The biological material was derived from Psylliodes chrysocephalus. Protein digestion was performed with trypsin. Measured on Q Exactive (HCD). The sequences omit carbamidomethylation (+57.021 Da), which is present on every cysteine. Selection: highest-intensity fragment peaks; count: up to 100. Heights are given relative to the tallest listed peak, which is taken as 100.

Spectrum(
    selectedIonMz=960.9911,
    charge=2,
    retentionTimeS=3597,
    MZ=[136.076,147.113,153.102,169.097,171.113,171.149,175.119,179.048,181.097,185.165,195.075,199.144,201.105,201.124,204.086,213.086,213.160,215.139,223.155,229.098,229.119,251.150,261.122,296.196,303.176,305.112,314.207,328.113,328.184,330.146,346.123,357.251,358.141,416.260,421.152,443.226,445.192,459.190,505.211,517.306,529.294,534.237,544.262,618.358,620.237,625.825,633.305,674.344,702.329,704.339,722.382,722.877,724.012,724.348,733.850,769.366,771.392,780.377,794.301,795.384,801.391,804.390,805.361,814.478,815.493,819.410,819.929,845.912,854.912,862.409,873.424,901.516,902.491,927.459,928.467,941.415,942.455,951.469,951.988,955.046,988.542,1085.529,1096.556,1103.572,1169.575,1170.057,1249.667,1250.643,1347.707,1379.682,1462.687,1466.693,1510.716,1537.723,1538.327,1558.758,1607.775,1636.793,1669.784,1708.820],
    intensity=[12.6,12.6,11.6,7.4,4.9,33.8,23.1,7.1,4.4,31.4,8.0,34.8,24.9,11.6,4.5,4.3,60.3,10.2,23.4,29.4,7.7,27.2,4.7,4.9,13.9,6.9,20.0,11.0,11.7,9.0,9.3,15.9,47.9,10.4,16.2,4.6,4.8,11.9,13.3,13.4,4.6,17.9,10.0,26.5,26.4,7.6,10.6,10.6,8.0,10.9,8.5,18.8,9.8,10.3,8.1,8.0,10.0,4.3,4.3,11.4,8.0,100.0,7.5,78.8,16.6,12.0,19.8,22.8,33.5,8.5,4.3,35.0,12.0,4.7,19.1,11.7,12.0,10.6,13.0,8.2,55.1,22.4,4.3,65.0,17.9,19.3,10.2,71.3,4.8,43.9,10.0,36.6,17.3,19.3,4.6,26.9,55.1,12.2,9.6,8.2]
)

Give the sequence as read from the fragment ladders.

Precursor m/z = 960.9911, charge = 2+, neutral mass = 1919.968 Da.

From a start of water plus a proton (19.018), the y ions read from the C-terminal end:
y1 175.119: +156.101 = R
y2 303.176: +128.057 = Q
y3 416.260: +113.084 = L/I
y4 517.306: +101.046 = T
y5 618.358: +101.052 = T
y7 814.478: +196.120 = maybe P + V; order not shown
y8 901.516: +87.038 = S
y9 988.542: +87.026 = S
y10 1103.572: +115.030 = D
y11 1250.643: +147.071 = F
y12 1379.682: +129.039 = E
y13 1510.716: +131.034 = M
y14 1607.775: +97.059 = P
y15 1708.820: +101.045 = T
Remaining mass between the last y ion and MH+: 212.15 = maybe L/I + V; order not shown

Reading the b ions from the N-terminus, with a proton (1.007) as the start:
b2 213.160: +212.153 = maybe L/I + V; order not shown
b3 314.207: +101.047 = T

Together the steps give <gap 212.153>TPMEFDSS<gap 196.120>TTLQR, with each open stretch written as its mass. L = Leu or Ile.

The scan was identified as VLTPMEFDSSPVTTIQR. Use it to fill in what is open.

VL accounts for the 212.153 gap (calc. 212.152).
PV accounts for the 196.120 gap (calc. 196.121).
Total: 1919.966 Da calculated, 1919.968 Da from the precursor.

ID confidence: 99%
Peak labels: y_1 = 175.12; y_2 = 303.18; y_3 = 416.26; y_4 = 517.31; y_5 = 618.36; y_7 = 814.48; y_8 = 901.52; y_9 = 988.54; y_10 = 1103.57; y_11 = 1250.64; y_11^2+ = 625.83; y_12 = 1379.68; y_13 = 1510.72; y_14 = 1607.78; y_14^2+ = 804.39; y_15 = 1708.82; y_15^2+ = 854.91; b_2 = 213.16; b_3 = 314.21; y_14-H2O^2+ = 795.38; y_15-H2O^2+ = 845.91; b_3-H2O = 296.20; a_2 = 185.17; parent-H2O^2+ = 951.99; internal-VT = 201.12; internal-LT = 215.14; internal-TPM = 330.15; internal-PME = 358.14; internal-TPME = 459.19; internal-PMEF = 505.21; internal-PMEFD = 620.24